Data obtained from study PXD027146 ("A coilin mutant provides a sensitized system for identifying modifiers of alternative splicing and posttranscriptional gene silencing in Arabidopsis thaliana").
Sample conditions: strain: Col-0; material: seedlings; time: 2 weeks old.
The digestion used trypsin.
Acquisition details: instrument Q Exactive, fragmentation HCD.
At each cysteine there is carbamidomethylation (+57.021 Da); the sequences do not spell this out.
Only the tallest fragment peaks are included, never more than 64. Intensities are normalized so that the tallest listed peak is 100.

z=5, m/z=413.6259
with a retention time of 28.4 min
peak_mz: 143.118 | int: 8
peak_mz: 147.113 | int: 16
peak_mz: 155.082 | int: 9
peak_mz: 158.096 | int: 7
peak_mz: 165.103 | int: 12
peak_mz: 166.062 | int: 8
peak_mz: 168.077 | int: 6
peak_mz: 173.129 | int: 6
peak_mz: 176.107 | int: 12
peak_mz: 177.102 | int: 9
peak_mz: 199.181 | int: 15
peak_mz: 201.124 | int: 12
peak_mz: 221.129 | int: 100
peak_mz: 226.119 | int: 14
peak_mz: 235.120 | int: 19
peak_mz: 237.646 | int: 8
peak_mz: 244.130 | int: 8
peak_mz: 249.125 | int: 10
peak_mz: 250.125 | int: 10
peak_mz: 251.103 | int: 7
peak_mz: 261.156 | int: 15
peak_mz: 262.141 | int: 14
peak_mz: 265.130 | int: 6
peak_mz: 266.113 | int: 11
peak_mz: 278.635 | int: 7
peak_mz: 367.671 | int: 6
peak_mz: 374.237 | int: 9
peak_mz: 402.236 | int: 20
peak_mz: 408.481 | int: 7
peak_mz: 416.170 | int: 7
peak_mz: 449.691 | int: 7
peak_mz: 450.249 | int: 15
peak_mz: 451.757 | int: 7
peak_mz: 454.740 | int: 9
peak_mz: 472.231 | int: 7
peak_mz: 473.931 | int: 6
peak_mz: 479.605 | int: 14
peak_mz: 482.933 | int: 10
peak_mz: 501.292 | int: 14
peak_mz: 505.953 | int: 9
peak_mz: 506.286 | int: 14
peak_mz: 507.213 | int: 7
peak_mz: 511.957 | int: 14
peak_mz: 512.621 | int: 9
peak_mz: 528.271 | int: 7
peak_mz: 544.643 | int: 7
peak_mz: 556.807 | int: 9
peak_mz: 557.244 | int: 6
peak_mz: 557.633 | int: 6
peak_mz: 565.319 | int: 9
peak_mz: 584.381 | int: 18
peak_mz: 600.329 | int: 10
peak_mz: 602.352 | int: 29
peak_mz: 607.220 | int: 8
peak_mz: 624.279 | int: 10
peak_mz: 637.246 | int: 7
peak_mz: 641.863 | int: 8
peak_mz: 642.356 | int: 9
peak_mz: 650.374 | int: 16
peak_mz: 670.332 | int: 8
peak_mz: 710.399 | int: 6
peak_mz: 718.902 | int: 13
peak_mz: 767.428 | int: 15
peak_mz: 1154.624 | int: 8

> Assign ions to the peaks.
221.129 → a2
650.374 → y11++
147.113 → y1
767.428 → y13++
261.156 → y2
501.292 → y8++
479.605 → y12+++
511.957 → y13+++
718.902 → y12++
249.125 → b2
600.329 → y5-NH3
374.237 → y3
565.319 → y9++
556.807 → y9-NH3++
244.130 → y2-NH3
641.863 → y11-NH3++
451.757 → y7++
710.399 → y12-NH3++

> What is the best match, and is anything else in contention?
1) TFQGPPHGIQVERDKLNK, high, 99%

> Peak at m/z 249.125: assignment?
That's b2 at m/z 249.125, in other words the first 2 residues (TF), charge 1+.

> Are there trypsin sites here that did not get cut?
2 missed: after R13 and K15.